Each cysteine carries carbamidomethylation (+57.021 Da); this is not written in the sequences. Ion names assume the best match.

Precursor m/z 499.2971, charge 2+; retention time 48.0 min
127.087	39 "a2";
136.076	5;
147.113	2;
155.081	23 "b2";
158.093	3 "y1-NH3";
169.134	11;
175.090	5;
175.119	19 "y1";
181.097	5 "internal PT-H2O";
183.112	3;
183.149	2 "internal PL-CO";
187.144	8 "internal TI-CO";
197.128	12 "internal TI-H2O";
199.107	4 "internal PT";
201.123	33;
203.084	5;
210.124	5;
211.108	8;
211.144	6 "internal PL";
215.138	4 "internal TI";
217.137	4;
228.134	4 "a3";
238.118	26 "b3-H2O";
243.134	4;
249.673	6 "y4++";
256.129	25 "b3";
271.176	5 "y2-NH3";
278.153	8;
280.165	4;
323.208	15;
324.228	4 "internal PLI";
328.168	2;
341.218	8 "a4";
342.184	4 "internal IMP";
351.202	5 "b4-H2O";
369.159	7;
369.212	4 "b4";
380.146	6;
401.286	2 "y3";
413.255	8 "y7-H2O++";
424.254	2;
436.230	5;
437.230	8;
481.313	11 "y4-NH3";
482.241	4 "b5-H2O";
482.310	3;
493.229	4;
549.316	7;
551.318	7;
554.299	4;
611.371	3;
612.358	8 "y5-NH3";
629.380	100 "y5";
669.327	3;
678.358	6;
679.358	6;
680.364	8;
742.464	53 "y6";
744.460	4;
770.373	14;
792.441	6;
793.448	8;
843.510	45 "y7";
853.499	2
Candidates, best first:
* GPTIMPLIR | very strong, 99%
Mods: none; Formula: C45H80N12O11S; Intensity explained: 66%; Backbone bonds with an ion: 6 of 8; Protein match: KH domain-containing RNA-binding protein QKI (QKI, Q96PU8); Protein's organism: Homo sapiens

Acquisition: This sample is of Homo sapiens origin. Fragmentation | HCD.